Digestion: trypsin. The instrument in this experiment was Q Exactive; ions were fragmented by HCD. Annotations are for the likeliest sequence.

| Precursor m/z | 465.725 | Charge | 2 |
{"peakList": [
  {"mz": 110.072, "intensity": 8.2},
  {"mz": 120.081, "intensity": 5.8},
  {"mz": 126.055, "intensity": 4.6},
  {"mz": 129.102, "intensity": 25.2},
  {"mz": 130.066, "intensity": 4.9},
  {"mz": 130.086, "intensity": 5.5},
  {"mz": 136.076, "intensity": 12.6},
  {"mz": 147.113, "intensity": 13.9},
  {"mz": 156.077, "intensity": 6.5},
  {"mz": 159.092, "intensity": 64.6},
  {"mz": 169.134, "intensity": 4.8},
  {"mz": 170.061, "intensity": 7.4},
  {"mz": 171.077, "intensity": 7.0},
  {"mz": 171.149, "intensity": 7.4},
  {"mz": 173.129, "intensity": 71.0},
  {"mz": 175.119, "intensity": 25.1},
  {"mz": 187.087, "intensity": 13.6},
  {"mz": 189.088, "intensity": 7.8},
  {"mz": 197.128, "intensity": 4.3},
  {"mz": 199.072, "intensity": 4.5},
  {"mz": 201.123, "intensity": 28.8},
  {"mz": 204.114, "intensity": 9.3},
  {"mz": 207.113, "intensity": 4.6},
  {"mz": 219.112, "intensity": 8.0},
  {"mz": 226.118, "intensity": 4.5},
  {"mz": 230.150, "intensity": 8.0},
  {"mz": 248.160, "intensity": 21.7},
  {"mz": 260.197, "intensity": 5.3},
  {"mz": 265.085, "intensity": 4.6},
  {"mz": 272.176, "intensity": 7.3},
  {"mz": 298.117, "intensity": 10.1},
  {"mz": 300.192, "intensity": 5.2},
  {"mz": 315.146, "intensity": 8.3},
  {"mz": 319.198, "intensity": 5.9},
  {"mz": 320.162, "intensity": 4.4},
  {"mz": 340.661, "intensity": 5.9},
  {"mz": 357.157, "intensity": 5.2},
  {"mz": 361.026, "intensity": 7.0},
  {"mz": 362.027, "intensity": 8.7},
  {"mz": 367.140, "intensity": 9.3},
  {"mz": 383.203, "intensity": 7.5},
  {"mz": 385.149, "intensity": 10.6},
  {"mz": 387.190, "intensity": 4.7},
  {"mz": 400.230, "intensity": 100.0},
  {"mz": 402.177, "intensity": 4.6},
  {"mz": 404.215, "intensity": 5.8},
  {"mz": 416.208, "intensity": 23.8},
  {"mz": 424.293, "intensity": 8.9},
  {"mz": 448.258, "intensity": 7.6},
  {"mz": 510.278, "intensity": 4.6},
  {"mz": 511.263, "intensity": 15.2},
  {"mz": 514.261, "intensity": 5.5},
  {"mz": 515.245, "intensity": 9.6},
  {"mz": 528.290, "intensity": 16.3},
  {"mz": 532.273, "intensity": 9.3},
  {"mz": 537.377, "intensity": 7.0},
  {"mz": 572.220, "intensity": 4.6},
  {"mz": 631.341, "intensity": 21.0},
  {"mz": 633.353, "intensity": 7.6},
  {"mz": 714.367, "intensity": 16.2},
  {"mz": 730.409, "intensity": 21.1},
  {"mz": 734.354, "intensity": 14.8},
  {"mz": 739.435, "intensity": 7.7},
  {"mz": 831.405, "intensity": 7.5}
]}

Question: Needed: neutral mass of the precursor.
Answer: 929.435 Da. Working: subtract the proton mass 1.00728 from the m/z, then multiply by 2.

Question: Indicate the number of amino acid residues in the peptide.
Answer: A total of 7 residues.

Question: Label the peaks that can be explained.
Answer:
- y1 +R, 175.119
- y3 +PQ, 400.230
- y4 +Q, 528.290
- y5 +W, 714.367
- y3-NH3, 383.203
- y4-H2O, 510.278
- y4-NH3, 511.263
- b2-H2O, 199.072
- b3-H2O, 385.149
- a2, 189.088
- int(SWQ), 402.177
- imm(W), 159.092

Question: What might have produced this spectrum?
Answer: {"ESWQPQR": 0.98}

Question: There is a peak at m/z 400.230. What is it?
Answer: m/z 400.230 = y3; the last 3 residues (PQR), charge 1+.

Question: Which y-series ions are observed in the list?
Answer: y1, y3, y4 and y5.

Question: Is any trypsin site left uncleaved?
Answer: Missed sites: 0.